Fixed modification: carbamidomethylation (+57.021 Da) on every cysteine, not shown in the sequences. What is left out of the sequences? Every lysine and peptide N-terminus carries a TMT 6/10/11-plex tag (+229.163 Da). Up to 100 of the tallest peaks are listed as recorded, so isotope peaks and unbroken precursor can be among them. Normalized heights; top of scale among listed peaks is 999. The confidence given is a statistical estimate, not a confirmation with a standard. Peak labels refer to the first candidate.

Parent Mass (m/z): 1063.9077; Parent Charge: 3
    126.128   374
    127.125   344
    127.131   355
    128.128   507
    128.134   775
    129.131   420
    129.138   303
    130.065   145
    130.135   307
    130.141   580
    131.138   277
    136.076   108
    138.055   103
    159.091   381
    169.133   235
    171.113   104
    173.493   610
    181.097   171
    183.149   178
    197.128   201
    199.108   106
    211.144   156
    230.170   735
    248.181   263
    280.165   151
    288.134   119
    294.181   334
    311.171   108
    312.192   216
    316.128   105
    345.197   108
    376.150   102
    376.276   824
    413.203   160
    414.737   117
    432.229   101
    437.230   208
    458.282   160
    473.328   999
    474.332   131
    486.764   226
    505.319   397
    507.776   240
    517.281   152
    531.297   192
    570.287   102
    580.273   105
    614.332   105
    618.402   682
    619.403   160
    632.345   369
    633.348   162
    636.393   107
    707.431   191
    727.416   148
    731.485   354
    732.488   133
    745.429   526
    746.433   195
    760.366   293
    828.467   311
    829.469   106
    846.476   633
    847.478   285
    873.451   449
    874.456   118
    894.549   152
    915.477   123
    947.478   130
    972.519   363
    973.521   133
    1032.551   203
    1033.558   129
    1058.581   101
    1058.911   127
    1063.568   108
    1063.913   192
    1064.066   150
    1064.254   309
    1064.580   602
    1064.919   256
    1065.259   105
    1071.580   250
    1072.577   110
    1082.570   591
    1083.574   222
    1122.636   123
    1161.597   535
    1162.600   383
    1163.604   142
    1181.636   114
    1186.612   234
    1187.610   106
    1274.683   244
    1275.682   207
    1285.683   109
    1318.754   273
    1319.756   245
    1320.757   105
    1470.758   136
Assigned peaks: 376.276 y1, 505.319 y2, 618.402 y3, 731.485 y4, 894.549 y5, 1122.636 y7, 1318.754 y9, 345.197 b1, 432.229 b2, 531.297 b3, 632.345 b4, 745.429 b5, 846.476 b6, 1032.551 b7, 1161.597 b8, 1274.683 b9, 614.332 b4-H2O, 727.416 b5-H2O, 828.467 b6-H2O, 1063.913 parent+++, 294.181 internal-IPT-H2O, 311.171 internal-PVN, 312.192 internal-IPT, 413.203 internal-PTVD, 136.076 imm(Y), 159.091 imm(W), 230.170 tag ion, 126.128 tag reporter, 127.125 tag reporter, 127.131 tag reporter, 128.128 tag reporter, 128.134 tag reporter, 129.131 tag reporter, 129.138 tag reporter, 130.135 tag reporter, 130.141 tag reporter, 131.138 tag reporter, 619.403 y3 isotope, 633.348 b4 isotope, 732.488 y4 isotope, 746.433 b5 isotope, 829.469 b6-H2O isotope, 847.478 b6 isotope, 1033.558 b7 isotope, 1064.254 parent+++ isotope, 1064.580 parent+++ 2nd isotope, 1064.919 parent+++ 3rd isotope, 1162.600 b8 isotope, 1163.604 b8 2nd isotope, 1275.682 b9 isotope, 1319.756 y9 isotope, 1320.757 y9 2nd isotope
Ranked matches: {"DSVTITWEIPTVDGGAPVNNYIIEK": 0.99}
Theoretical neutral mass: 3188.7011 Da; Precursor neutral mass: 3188.701 Da; Order taken from the database: P10-A16, P17-V18
Another precursor seems to contribute: TADQDLVVDVGQPLTMVVPYDAYPK [z=3] - 473.328 y2, 517.281 b3, 636.393 y3, 707.431 y4, 760.366 b5, 873.451 b6, 972.519 b7, 1071.580 b8, 1082.570 y7, 1181.636 y8, 1186.612 b9, 1285.683 b10, 1470.758 b12

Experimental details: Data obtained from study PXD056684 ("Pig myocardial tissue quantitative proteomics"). This sample is of Sus scrofa domesticus origin. Sample conditions: strain: Large White; material: myocardial tissue. Enzyme used for proteolysis: trypsin. The fragmentation method was HCD, and the measurements were made on Orbitrap Fusion.